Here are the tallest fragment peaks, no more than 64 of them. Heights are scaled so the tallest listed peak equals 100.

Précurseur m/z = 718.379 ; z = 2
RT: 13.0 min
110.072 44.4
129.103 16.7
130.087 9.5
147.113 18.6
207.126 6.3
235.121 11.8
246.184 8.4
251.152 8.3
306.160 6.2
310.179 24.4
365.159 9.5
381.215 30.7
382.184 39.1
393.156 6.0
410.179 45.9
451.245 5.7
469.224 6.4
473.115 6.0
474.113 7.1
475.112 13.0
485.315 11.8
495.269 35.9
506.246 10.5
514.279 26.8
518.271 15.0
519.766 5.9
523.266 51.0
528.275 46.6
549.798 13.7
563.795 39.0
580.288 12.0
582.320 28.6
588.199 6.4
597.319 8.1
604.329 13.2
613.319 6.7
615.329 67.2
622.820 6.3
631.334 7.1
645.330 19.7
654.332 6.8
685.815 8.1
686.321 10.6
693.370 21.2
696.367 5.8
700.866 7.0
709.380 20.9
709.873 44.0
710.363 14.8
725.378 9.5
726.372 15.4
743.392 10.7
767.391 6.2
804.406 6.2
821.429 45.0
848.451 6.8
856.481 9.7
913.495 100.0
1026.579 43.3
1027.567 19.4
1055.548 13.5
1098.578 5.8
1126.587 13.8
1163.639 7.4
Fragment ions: y1 +K at 147.113, y2 +Y at 310.179, y3 +A at 381.215, y4 +H at 518.271, y5 +P at 615.329, y6 +Q at 743.392, y7 +I at 856.481, y8 +G at 913.495, y9 +L at 1026.579, y10 +H at 1163.639, y10(2+) at 582.320, b4 at 410.179, b5 +L at 523.266, b6 +G at 580.288, b7 +I at 693.370, b8 +Q at 821.429, b10 +PH at 1055.548, b10(2+) at 528.275, b11 +A at 1126.587, b11(2+) at 563.795, b12(2+) +Y at 645.330, y1-18 at 129.103, y1-17 at 130.087, y6-17 at 726.372, b4-17 at 393.156, b5-17 at 506.246, b8-17 at 804.406, b10-17(2+) at 519.766, a4 at 382.184, a5 at 495.269, precursor-18(2+) at 709.380, precursor-17(2+) at 709.873, internal-PH-28 at 207.126, internal-PH at 235.121, internal-HL at 251.152, internal-PHA at 306.160, internal-PHAY at 469.224, imm H at 110.072
Matches:
#1 TGNHLGIQPHAYK, probability 99%
Modifications: none
Chemical formula: C64H98N20O18
Calculated monoisotopic mass: 1434.7368 Da
Explained intensity: 79%
Backbone bonds with an ion: 10 of 12
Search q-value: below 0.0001
Neutral mass: 1434.743 Da
Residues whose order the peaks leave open: T1-N3

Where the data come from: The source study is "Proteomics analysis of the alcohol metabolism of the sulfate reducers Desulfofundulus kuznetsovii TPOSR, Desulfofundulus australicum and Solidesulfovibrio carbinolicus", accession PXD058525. Recorded for this sample: material: cells; genotype: wild type; treatment: electron donor: methanol; dose: 20 mM; medium: sulfate basal medium with cobalt and vitamin B12; time: mid-exponential phase. The proteins were cleaved with trypsin. For these measurements the instrument was Orbitrap Exploris 480 and fragmentation was done by HCD.